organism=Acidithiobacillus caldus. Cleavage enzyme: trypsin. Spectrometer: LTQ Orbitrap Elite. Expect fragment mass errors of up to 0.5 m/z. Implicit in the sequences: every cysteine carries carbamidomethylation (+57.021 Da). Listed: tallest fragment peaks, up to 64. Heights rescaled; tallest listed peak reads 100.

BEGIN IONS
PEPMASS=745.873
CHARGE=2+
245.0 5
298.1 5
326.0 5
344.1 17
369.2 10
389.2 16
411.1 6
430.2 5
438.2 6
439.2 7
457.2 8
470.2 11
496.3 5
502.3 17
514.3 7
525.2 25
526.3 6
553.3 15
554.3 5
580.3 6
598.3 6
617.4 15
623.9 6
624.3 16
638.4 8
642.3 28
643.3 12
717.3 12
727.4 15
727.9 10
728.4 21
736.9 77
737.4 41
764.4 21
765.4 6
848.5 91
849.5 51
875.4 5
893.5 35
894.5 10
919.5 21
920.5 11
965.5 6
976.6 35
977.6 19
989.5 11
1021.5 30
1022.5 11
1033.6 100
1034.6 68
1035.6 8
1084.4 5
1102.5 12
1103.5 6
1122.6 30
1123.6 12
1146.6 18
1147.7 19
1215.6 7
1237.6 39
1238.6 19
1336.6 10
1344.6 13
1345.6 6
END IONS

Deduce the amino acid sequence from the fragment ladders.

Precursor m/z 745.873, charge 2+, neutral mass 1489.731 Da.

Take water plus a proton (19.018) as the start and read the y series from the C-terminus:
y(n) 389.2: +370.2 = a stretch that the mass alone does not identify
y(n) 502.3: +113.1 = L/I
y(n) 617.4: +115.1 = D
y(n) 764.4: +147.0 = F
y(n) 893.5: +129.1 = E
y(n) 1021.5: +128.0 = K/Q
y(n) 1122.6: +101.1 = T
y(n) 1237.6: +115.0 = D
y(n) 1336.6: +99.0 = V
MH+ exceeds the last y ion by 154.1, corresponding to a gap consistent with G + P

b ladder from the N-terminus, baseline proton = 1.007:
b(n) 369.2: +368.2 = a stretch that the mass alone does not identify
b(n) 470.2: +101.0 = T
b(n) 598.3: +128.1 = K/Q
b(n) 727.4: +129.1 = E
b(n) 989.5: +262.1 = a gap consistent with D + F, or D + M(+15.99), or M + M, or V + Y
b(n) 1102.5: +113.0 = L/I
b(n) 1215.6: +113.1 = L/I
b(n) 1344.6: +129.0 = E
Gap from the last b ion to MH+ - H2O: 128.1 = K/Q

So far the sequence reads <154.1>VDT(K/Q)EFDLLE(K/Q), with masses in place of the unread parts. L is written for L/I.

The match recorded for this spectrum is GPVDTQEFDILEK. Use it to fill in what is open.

The gap of 154.1 is GP, calculated 154.074.
The peptide's calculated mass is 1489.730 Da.

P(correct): 99%
Fragment assignments:
- 389.2: y3
- 502.3: y4
- 617.4: y5
- 764.4: y6
- 893.5: y7
- 1021.5: y8
- 1122.6: y9
- 1237.6: y10
- 1336.6: y11
- 717.3: y12(2+)
- 369.2: b4
- 470.2: b5
- 598.3: b6
- 727.4: b7
- 989.5: b9
- 1102.5: b10
- 1215.6: b11
- 1344.6: b12
- 875.4: y7-H2O
- 438.2: y7-H2O(2+)
- 580.3: b6-H2O
- 1084.4: b10-H2O
- 736.9: prec-H2O(2+)
- 765.4: y6 13C
- 894.5: y7 13C
- 1022.5: y8 13C
- 1103.5: b10 13C
- 1123.6: y9 13C
- 1238.6: y10 13C
- 1345.6: b12 13C